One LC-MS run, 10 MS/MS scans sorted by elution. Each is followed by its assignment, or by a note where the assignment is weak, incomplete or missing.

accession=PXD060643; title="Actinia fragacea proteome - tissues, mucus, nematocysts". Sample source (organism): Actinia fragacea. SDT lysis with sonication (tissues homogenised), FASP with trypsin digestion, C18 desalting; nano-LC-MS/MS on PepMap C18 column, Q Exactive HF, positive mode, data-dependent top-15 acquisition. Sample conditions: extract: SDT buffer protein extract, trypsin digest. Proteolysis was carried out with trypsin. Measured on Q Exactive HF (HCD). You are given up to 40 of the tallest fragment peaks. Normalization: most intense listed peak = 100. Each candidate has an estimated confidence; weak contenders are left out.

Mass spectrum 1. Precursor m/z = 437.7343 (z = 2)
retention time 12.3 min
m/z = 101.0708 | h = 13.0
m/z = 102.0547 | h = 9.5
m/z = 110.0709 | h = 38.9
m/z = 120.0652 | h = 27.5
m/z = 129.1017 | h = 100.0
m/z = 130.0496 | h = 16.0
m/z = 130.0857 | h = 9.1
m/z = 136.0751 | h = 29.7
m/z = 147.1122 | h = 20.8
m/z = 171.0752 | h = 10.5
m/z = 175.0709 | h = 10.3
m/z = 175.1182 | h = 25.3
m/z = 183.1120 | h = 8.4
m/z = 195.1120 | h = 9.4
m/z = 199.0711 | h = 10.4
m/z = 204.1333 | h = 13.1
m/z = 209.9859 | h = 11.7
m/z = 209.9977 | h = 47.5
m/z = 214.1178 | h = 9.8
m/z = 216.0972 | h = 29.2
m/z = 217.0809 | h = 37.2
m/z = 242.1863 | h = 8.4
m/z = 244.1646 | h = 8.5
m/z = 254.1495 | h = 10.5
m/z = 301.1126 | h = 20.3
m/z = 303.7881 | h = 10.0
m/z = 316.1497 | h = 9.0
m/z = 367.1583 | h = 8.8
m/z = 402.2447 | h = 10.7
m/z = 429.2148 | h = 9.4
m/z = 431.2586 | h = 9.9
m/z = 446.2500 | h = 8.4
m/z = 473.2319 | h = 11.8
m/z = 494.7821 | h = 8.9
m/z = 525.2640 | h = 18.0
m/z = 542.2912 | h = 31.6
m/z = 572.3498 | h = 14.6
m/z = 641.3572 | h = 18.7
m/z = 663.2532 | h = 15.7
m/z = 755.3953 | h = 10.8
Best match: KLDGQVNT (0.95)
Elemental formula: C36H63N11O14
Theoretical neutral mass: 873.4556 Da
Matched intensity: 33%
Cleavages seen: 4 of 7
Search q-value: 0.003
Source protein: Myosin heavy chain, striated muscle-like isoform X1 (LOC116299520, A0A6P8IE54)
Neutral mass: 873.454 Da
Order taken from the database: K1-L2, D3-Q5
Fragment ions:
ion	m/z
y1+	120.0652
b2+	242.1863
b5+	542.2912
b6+	641.3572
b7+	755.3953
y1-H2O+	102.0547
y2-H2O+	216.0972
y2-NH3+	217.0809
y3-NH3+	316.1497
b5-NH3+	525.2640
precursor-NH3++	429.2148
int. DGQ	301.1126
imm(Q)	101.0708

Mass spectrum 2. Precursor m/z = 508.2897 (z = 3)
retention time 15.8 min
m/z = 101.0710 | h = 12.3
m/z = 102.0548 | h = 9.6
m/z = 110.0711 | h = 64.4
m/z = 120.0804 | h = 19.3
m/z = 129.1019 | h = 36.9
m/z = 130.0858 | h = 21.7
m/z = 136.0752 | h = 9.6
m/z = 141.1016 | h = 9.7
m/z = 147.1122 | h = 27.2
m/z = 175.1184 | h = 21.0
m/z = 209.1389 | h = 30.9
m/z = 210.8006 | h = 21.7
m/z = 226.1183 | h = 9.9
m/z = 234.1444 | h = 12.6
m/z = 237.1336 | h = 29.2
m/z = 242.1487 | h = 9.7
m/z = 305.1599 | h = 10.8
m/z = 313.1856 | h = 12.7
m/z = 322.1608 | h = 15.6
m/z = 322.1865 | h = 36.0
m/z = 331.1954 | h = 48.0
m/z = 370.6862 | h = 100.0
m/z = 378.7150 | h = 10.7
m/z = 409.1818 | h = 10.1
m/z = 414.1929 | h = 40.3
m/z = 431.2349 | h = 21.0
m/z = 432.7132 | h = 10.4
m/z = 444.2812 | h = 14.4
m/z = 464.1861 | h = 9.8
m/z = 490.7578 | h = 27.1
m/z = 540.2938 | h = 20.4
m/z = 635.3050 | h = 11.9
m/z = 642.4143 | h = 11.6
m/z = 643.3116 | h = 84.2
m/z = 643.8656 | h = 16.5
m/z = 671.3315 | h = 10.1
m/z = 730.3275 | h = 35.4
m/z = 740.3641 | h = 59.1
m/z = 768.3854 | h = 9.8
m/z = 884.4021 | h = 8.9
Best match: HVTTQEK[+57.0215]VVLPSK (0.65); or HVTTQE[+57.0215]KVVLPSK (0.05)
Neutral mass: 1521.847 Da
Fragment ions (first sequence):
ion	m/z
y1+	147.1122
y2+	234.1444
y3+	331.1954
y4+	444.2812
y6+	642.4143
y11++	643.8656
b2+	237.1336
b8++	490.7578
b9++	540.2938
y1-H2O+	129.1019
y1-NH3+	130.0858
y3-H2O+	313.1856
b7-NH3++	432.7132
a2+	209.1389
imm(Q)	101.0710
imm(E)	102.0548
imm(H)	110.0711

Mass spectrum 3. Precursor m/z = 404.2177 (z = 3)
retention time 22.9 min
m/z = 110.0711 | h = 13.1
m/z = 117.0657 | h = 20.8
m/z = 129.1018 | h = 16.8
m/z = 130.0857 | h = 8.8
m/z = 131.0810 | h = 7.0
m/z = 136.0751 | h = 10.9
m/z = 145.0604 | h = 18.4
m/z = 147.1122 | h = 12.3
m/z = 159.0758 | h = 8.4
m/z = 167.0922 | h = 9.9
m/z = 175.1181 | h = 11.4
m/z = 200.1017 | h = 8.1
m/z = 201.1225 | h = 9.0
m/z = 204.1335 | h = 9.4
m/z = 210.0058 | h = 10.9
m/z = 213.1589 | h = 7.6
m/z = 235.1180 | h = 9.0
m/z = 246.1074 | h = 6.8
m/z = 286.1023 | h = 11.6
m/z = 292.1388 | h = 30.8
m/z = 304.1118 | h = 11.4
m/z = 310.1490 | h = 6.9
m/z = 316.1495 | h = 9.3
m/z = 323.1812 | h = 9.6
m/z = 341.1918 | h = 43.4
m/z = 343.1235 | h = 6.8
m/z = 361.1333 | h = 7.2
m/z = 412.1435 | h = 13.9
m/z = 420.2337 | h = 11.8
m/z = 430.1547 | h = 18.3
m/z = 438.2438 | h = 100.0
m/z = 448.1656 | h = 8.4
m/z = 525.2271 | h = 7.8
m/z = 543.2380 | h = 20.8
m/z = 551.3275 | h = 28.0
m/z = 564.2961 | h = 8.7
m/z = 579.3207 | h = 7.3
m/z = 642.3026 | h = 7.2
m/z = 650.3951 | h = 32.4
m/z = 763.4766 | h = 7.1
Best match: SGTSDIVLPH[+57.0215]K (0.70)
Neutral mass: 1209.631 Da
Fragment ions:
ion	m/z
y1+	147.1122
y2+	341.1918
y3+	438.2438
y4+	551.3275
y5+	650.3951
y6+	763.4766
b2+	145.0604
b3+	246.1074
b5+	448.1656
y1-H2O+	129.1018
y1-NH3+	130.0857
y2-H2O+	323.1812
y3-H2O+	420.2337
b5-H2O+	430.1547
b6-H2O+	543.2380
b7-H2O+	642.3026
a2+	117.0657
int. GT-CO	131.0810
int. GT	159.0758
int. IV	213.1589
int. TSD-H2O	286.1023
int. PH[+57.0215]	292.1388
int. TSD	304.1118
int. SDI	316.1495
int. GTSD	361.1333
imm(H)	110.0711

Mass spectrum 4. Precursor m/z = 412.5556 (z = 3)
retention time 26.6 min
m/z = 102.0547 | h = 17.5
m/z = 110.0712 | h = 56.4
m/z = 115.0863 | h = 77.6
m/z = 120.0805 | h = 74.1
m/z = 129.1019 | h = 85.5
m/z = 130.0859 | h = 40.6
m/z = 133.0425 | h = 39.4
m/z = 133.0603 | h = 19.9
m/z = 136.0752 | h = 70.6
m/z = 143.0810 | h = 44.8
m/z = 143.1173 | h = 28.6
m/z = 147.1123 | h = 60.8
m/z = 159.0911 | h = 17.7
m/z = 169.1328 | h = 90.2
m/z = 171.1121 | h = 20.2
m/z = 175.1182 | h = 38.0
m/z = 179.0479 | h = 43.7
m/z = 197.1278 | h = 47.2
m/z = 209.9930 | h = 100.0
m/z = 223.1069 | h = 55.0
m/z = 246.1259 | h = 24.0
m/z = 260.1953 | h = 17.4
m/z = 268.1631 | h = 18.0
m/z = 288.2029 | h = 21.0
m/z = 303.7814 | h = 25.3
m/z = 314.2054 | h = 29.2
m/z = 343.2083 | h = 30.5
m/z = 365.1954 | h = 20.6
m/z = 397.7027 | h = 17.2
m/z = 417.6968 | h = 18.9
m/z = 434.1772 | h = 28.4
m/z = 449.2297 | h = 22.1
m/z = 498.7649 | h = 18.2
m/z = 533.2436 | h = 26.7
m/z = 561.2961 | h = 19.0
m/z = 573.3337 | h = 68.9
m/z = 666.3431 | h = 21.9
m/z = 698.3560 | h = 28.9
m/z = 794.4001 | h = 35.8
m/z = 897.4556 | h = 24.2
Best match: AAPVAQHDWLK (0.99)
Elemental formula: C57H86N16O15
Theoretical neutral mass: 1234.6459 Da
Matched intensity: 36%
Cleavages seen: 7 of 10
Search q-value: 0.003
Source protein: Fibronectin type III domain-containing protein-like (LOC116286544, A0A6P8GZP3)
Neutral mass: 1234.645 Da
Order taken from the database: A5-Q6, D8-W9
Fragment ions:
ion	m/z
y1+	147.1123
y2+	260.1953
y4+	561.2961
y5+	698.3560
y7+	897.4556
y7++	449.2297
y8++	498.7649
y9+++	365.1954
b2+	143.0810
y1-H2O+	129.1019
y1-NH3+	130.0859
a2+	115.0863
int. APV	268.1631
imm(H)	110.0712
imm(W)	159.0911

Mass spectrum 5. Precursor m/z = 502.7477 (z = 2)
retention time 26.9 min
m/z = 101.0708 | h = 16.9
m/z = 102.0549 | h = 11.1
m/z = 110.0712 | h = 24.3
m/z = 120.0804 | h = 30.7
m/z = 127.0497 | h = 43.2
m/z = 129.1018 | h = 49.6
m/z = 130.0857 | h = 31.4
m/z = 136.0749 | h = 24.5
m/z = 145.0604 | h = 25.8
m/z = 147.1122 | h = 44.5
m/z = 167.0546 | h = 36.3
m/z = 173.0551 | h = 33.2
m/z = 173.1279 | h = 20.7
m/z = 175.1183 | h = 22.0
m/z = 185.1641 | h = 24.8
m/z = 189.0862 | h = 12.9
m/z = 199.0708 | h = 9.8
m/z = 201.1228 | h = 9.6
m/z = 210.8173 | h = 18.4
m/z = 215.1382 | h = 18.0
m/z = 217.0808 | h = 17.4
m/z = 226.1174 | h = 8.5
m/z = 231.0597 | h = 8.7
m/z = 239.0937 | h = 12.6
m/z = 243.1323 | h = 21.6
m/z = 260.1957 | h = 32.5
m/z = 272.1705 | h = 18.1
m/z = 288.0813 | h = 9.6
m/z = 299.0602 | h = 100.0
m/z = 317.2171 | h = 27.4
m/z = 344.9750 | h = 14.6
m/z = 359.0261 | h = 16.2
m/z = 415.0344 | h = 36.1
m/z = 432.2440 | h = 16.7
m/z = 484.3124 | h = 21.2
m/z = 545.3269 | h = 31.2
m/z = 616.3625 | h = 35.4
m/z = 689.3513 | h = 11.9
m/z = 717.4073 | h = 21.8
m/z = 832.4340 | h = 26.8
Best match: GDDTALN[+0.9840]GIK (0.99)
Elemental formula: C41H69N11O18
Theoretical neutral mass: 1003.4822 Da
Matched intensity: 39%
Cleavages seen: 8 of 9
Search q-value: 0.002
Neutral mass: 1003.481 Da
Order taken from the database: G1-D2
Fragment ions:
ion	m/z
y1+	147.1122
y2+	260.1957
y3+	317.2171
y4+	432.2440
y5+	545.3269
y6+	616.3625
y7+	717.4073
y8+	832.4340
b2+	173.0551
b3+	288.0813
y1-H2O+	129.1018
y1-NH3+	130.0857
a2+	145.0604

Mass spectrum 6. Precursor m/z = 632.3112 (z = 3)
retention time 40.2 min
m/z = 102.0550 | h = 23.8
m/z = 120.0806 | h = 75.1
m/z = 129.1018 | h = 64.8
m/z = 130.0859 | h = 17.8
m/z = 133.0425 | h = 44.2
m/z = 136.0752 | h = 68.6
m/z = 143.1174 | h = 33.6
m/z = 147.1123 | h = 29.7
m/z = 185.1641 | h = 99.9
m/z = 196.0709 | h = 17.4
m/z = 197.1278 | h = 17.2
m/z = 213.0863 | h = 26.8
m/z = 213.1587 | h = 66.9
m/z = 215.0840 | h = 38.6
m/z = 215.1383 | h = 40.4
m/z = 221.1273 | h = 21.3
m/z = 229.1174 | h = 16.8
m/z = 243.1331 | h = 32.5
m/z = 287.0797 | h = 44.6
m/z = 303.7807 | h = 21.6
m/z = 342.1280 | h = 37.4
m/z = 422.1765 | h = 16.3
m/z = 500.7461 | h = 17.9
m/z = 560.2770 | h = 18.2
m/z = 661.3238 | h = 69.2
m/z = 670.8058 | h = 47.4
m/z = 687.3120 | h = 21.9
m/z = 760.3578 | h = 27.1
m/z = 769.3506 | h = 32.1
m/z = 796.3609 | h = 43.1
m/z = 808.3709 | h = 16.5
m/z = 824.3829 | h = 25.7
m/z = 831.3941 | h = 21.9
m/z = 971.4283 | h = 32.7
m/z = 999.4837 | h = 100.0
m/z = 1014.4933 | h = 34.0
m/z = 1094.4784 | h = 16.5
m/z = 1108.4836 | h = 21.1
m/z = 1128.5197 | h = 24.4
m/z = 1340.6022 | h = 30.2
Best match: VLLDNPDEPAAGE[+14.0157]HFEK (0.85)
Elemental formula: C84H127N21O29
Theoretical neutral mass: 1893.9109 Da
Matched intensity: 47%
Cleavages seen: 8 of 16
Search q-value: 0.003
Source protein: Vinculin (LOC116293823, A0A6P8HPZ5)
Neutral mass: 1893.912 Da
Order taken from the database: V1-L2, L3-N5, P6-D7, P9-A10, G12-E13, H14-E16
Fragment ions:
ion	m/z
y1+	147.1123
y4+	560.2770
y6+	760.3578
y7+	831.3941
y9+	999.4837
y10+	1128.5197
y12+	1340.6022
y12++	670.8058
b2+	213.1587
y1-H2O+	129.1018
y1-NH3+	130.0859
a2+	185.1641
int. PDE	342.1280
imm(E)	102.0550
imm(F)	120.0806

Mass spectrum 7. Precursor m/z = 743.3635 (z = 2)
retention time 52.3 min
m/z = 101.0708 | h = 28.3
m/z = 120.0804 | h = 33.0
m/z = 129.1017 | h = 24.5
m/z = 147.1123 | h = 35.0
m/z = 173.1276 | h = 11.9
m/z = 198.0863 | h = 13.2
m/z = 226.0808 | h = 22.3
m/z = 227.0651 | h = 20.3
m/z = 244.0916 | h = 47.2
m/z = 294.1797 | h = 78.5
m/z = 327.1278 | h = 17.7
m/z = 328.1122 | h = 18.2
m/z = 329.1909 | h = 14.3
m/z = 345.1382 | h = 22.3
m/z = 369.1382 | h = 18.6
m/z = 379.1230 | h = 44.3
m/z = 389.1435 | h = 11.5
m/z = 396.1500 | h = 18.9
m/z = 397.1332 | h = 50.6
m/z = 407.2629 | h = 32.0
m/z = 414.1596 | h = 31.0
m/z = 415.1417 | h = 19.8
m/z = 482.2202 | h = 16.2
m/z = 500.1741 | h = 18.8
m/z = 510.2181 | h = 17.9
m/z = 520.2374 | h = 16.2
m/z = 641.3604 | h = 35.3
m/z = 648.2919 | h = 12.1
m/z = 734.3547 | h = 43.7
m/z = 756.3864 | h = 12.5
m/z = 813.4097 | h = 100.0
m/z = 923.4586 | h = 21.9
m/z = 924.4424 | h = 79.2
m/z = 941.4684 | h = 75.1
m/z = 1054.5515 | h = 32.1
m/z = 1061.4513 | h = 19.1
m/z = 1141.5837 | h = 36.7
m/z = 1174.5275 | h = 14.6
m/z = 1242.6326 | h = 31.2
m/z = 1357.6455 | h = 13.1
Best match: QDTSIQGDSFIFK (0.99)
Elemental formula: C66H100N16O23
Theoretical neutral mass: 1484.7147 Da
Matched intensity: 78%
Cleavages seen: 11 of 12
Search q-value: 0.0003
Neutral mass: 1484.712 Da
Order taken from the database: S9-F10
Fragment ions:
ion	m/z
y1+	147.1123
y2+	294.1797
y3+	407.2629
y5+	641.3604
y6+	756.3864
y7+	813.4097
y8+	941.4684
y9+	1054.5515
y10+	1141.5837
y11+	1242.6326
y12+	1357.6455
b2+	244.0916
b3+	345.1382
y1-H2O+	129.1017
y8-H2O+	923.4586
y8-NH3+	924.4424
b2-H2O+	226.0808
b2-NH3+	227.0651
b3-H2O+	327.1278
b3-NH3+	328.1122
b4-H2O+	414.1596
b4-NH3+	415.1417
b10-H2O+	1061.4513
b11-H2O+	1174.5275
a1+	101.0708
precursor-H2O++	734.3547
imm(F)	120.0804

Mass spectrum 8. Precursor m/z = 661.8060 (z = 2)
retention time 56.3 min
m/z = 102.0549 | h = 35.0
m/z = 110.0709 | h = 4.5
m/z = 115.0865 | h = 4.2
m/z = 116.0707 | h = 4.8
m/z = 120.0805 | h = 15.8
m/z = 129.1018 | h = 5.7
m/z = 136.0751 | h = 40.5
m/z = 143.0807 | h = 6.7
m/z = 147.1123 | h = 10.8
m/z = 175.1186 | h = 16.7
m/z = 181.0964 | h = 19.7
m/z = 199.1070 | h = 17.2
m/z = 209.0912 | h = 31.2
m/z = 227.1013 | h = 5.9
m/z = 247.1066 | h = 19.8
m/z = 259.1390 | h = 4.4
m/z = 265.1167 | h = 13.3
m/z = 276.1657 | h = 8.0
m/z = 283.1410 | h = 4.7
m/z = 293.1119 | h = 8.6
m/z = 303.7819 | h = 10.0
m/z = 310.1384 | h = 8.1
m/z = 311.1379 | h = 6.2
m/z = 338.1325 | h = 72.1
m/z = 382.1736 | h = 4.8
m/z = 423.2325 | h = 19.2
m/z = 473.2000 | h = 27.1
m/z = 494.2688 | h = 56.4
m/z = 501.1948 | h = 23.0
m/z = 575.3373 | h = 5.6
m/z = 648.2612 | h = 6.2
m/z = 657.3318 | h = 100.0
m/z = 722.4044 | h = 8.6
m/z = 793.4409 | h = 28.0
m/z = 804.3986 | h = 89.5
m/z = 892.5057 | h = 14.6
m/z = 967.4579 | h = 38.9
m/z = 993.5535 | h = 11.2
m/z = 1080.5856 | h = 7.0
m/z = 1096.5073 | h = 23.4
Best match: EPEYFYAFTR (0.99)
Elemental formula: C64H83N13O18
Theoretical neutral mass: 1321.5979 Da
Matched intensity: 77%
Cleavages seen: 8 of 9
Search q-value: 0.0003
Source protein: Uncharacterized protein LOC116287747 (LOC116287747, A0A6P8H1M2)
Neutral mass: 1321.597 Da
Order taken from the database: E1-P2
Fragment ions:
ion	m/z
y1+	175.1186
y2+	276.1657
y3+	423.2325
y4+	494.2688
y5+	657.3318
y6+	804.3986
y7+	967.4579
y8+	1096.5073
b2+	227.1013
y2-NH3+	259.1390
b2-H2O+	209.0912
b3-H2O+	338.1325
b4-H2O+	501.1948
b5-H2O+	648.2612
a1+	102.0549
a2+	199.1070
int. EY-CO	265.1167
int. YF-CO	283.1410
int. EY	293.1119
int. YF	311.1379
int. FYA	382.1736
imm(F)	120.0805
imm(Y)	136.0751

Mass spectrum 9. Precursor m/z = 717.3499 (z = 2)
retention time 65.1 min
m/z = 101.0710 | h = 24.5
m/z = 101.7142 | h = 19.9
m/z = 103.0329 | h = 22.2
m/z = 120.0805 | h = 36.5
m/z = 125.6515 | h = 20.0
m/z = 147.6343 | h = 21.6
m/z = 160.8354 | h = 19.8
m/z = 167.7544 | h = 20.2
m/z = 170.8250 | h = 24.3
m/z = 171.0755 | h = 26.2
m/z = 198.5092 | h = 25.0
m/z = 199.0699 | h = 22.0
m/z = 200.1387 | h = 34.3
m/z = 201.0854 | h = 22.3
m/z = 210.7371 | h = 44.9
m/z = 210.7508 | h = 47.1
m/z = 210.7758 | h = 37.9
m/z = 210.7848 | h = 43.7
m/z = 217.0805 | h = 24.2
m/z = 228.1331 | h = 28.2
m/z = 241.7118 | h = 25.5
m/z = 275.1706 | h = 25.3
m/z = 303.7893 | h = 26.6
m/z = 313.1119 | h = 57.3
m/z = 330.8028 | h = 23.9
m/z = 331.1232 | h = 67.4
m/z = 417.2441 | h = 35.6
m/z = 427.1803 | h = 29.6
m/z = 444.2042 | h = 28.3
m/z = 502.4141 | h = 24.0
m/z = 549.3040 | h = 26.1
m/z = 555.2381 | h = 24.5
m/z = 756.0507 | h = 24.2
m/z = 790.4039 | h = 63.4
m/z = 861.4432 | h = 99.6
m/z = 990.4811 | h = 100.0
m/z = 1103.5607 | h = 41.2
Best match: N[+0.9840]TNLEAMLEAAQK (0.98)
Elemental formula: C59H100N16O23S
Theoretical neutral mass: 1432.6868 Da
Matched intensity: 57%
Cleavages seen: 7 of 12
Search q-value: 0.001
Source protein: Major antigen-like (LOC116302485, A0A6P8ILG1)
Neutral mass: 1432.685 Da
Order taken from the database: N1-T2, M7-E9, Q12-K13
Fragment ions:
ion	m/z
y2+	275.1706
y4+	417.2441
y7+	790.4039
y8+	861.4432
y9+	990.4811
y10+	1103.5607
b2+	217.0805
b3+	331.1232
b4+	444.2042
b2-H2O+	199.0699
b3-H2O+	313.1119
b4-NH3+	427.1803
b5-H2O+	555.2381
int. NL-CO	200.1387
int. EA	201.0854
int. NL	228.1331
imm(Q)	101.0710

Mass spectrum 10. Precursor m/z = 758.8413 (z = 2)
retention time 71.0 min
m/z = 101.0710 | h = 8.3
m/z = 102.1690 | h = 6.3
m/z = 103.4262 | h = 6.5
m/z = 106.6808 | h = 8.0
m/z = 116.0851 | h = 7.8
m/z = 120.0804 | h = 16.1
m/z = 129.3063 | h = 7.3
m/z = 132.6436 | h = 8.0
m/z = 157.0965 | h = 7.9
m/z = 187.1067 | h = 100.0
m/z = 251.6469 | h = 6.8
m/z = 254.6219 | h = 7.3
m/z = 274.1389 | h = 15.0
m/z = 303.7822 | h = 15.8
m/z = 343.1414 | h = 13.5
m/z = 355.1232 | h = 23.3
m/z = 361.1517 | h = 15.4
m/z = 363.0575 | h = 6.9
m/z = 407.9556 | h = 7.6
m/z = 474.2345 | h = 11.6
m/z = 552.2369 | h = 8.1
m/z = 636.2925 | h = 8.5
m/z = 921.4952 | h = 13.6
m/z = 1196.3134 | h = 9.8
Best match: MTQIMFETFNSPA (0.90)
Elemental formula: C67H101N15O21S2
Theoretical neutral mass: 1515.6738 Da
Matched intensity: 56%
Cleavages seen: 5 of 12
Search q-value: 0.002
Neutral mass: 1515.668 Da
Order taken from the database: M1-Q3, M5-E7, T8-N10, P12-A13
Fragment ions:
ion	m/z
y2+	187.1067
y3+	274.1389
y6+	636.2925
b3+	361.1517
b4+	474.2345
b3-H2O+	343.1414
imm(Q)	101.0710
imm(F)	120.0804